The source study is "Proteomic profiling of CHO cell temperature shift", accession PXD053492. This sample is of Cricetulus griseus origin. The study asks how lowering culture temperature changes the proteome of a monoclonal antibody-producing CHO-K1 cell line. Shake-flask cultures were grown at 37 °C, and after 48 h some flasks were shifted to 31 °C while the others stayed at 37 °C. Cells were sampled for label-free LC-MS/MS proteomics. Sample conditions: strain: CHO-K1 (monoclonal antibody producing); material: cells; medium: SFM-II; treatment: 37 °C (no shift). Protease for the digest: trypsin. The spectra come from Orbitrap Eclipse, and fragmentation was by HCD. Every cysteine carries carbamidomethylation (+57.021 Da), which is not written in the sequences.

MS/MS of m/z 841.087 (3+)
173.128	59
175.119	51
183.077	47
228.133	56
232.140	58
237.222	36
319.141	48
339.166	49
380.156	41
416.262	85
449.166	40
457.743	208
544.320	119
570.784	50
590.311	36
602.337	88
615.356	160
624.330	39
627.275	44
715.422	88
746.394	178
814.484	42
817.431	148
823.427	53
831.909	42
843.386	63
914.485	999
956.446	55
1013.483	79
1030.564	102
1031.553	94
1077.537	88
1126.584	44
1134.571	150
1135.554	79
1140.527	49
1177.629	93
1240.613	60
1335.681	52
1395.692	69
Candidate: AQSELENALGIGGFGYPAMAAINAR, secure, 99%
Modifications: none; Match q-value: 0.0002; Protein's organism: Cricetulus griseus; Observed mass: 2520.239 Da; Peptide ends: one end was not made by the enzyme
Peak annotations:
  175.119 y1
  183.077 b2-NH3
  228.133 internal IN
  319.141 internal GGFG
  457.743 y9 2+
  544.320 y5
  615.356 y6
  746.394 y7
  817.431 y8
  843.386 b8
  914.485 y9
  1013.483 b10
  1077.537 y10
  1126.584 b11
  1134.571 y11
  1240.613 b13
  1395.692 y14